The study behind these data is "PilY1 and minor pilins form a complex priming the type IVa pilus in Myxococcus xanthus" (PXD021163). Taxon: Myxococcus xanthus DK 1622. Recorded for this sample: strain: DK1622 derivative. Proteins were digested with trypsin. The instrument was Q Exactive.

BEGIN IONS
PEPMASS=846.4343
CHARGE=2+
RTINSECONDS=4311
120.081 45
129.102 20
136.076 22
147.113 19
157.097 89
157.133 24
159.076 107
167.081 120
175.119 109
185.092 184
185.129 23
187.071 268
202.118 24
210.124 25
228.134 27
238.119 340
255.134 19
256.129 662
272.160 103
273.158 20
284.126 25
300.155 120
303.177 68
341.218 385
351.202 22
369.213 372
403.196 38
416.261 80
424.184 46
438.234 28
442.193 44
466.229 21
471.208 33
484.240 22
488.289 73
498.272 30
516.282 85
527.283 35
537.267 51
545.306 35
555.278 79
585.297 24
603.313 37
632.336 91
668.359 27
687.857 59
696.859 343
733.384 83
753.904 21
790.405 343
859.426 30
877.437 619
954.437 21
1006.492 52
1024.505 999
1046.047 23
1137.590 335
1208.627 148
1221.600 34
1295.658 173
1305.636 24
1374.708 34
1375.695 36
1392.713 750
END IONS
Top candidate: DAIPSAIFSGTSEIQR [almost certain, 99%]
PTMs: none
Monoisotopic mass: 1690.8526 Da
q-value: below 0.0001
Protein match: Acyl-CoA dehydrogenase (MXAN_4304, Q1D4E4)
Ions assigned: 120.081 is Imm-F | 157.097 is PS-CO internal | 157.133 is AI-CO internal | 159.076 is a2 | 167.081 is PS-H2O internal | 175.119 is y1 | 185.092 is PS internal | 185.129 is AI internal | 187.071 is b2 | 238.119 is PSA-H2O internal | 256.129 is PSA internal | 272.160 is a3 | 300.155 is b3 | 303.177 is y2 | 369.213 is AIPS internal | 416.261 is y3 | 466.229 is b5-H2O | 484.240 is b5 | 516.282 is PSAIF internal | 527.283 is a6 | 537.267 is b6-H2O | 545.306 is y4 | 555.278 is b6 | 603.313 is PSAIFS internal | 632.336 is y5 | 668.359 is b7 | 687.857 is y13-H2O^2+ | 696.859 is y13^2+ | 733.384 is y6 | 790.405 is y7 | 859.426 is y8-H2O | 877.437 is y8 | 1006.492 is y9-H2O | 1024.505 is y9 | 1137.590 is y10 | 1208.627 is y11 | 1295.658 is y12 | 1374.708 is y13-H2O | 1375.695 is y13-NH3 | 1392.713 is y13